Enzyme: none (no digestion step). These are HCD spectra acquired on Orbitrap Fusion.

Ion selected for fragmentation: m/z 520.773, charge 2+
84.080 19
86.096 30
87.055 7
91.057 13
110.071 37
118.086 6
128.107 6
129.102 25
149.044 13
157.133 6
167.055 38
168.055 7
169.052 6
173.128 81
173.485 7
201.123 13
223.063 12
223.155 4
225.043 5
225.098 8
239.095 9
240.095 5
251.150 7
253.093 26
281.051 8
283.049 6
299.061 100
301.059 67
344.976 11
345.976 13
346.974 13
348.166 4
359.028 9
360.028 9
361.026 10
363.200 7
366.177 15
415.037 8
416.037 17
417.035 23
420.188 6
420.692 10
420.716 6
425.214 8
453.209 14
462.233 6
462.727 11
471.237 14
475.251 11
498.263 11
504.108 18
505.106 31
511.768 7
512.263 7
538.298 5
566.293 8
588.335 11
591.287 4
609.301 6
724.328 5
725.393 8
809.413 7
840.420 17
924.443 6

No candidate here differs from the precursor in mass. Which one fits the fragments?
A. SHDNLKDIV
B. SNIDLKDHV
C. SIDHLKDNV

Candidate C, SIDHLKDNV. Matches (b and y ions) = 3 for A, 3 for B and 12 for C.

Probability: 0.99
Peak assignments: Imm-K-NH3 (84.080), Imm-L/I (86.096), Imm-N (87.055), Imm-H (110.071), y1 (118.086), a2 (173.128), b2 (201.123), y6(2+) (363.200), int. IDH (366.177), y7(2+) (420.716), a4 (425.214), b4 (453.209), b8(2+) (462.233), y4 (475.251), parent-H2O(2+) (511.768), parent-NH3(2+) (512.263), a5 (538.298), b5 (566.293), y5 (588.335), y6 (725.393), b7 (809.413), y7 (840.420)